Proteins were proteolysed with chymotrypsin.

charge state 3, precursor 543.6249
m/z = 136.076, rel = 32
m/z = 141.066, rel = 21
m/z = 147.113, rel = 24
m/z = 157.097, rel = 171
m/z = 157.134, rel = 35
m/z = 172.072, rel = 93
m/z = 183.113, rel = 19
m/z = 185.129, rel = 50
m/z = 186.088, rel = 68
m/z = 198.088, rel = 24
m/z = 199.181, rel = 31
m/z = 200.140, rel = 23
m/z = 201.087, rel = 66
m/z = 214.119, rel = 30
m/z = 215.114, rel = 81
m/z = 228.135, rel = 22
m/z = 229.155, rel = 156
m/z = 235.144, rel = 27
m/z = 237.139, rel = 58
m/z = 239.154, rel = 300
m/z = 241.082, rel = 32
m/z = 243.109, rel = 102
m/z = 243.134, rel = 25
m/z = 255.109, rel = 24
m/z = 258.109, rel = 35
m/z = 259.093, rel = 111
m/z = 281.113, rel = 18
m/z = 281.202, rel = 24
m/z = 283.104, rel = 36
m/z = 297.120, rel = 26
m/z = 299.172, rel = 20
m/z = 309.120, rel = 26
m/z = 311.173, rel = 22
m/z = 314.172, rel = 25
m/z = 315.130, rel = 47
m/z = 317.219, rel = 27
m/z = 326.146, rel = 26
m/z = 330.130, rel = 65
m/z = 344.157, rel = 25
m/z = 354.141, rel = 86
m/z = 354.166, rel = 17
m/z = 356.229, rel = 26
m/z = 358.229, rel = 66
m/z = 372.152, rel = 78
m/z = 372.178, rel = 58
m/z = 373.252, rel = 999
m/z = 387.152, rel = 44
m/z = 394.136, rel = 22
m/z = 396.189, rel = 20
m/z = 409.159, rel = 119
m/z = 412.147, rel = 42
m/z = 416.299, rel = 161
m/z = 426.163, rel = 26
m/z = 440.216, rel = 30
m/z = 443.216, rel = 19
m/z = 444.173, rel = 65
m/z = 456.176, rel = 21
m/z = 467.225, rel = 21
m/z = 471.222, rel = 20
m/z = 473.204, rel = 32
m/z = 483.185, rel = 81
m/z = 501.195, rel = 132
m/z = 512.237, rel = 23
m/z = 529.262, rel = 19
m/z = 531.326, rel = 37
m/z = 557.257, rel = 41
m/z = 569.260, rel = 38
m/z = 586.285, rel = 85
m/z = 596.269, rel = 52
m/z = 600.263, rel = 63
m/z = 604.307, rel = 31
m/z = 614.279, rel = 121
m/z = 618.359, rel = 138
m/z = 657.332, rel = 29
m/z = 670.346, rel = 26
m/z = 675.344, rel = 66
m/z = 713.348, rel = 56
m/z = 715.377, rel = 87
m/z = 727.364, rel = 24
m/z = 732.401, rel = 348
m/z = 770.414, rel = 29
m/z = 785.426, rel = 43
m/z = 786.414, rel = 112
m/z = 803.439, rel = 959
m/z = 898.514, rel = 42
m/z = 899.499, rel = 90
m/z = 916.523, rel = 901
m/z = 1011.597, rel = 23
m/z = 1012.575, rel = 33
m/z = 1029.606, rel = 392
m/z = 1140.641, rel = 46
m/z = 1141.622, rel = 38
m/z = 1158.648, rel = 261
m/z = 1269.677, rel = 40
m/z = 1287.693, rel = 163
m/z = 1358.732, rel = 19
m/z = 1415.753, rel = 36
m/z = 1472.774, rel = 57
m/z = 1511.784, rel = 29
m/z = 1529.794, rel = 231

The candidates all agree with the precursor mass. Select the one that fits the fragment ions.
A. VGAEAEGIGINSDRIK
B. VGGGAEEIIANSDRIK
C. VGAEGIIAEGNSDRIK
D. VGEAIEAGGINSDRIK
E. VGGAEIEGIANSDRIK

B
Ion types: b and y; matched: 12 for A, 19 for B, 9 for C, 10 for D and 13 for E.

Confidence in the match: 99%
Annotated peaks: y1 at 147.113, b2 at 157.097, internal IA-CO at 157.134, internal GGG at 172.072, internal IA at 185.129, internal AN at 186.088, y3-NH3^2 at 200.140, internal AE at 201.087, b3 at 214.119, internal EE-H2O at 241.082, internal GGGA at 243.109, internal EI at 243.134, internal GAE at 258.109, internal EE at 259.093, internal IAN at 299.172, internal GGAE at 315.130, internal AEE at 330.130, internal EEI-H2O at 354.166, internal EEI at 372.178, internal GAEE at 387.152, y3 at 416.299, internal AEEI at 443.216, b6 at 471.222, y4 at 531.326, b7 at 600.263, y5 at 618.359, b8 at 713.348, y6-NH3 at 715.377, y6 at 732.401, y7-H2O at 785.426, y7-NH3 at 786.414, y7 at 803.439, y8-H2O at 898.514, y8-NH3 at 899.499, y8 at 916.523, y9-H2O at 1011.597, y9-NH3 at 1012.575, y9 at 1029.606, y10-H2O at 1140.641, y10-NH3 at 1141.622, y10 at 1158.648, y11-H2O at 1269.677, y11 at 1287.693, y12 at 1358.732, y13 at 1415.753, y14 at 1472.774, y15-H2O at 1511.784, y15 at 1529.794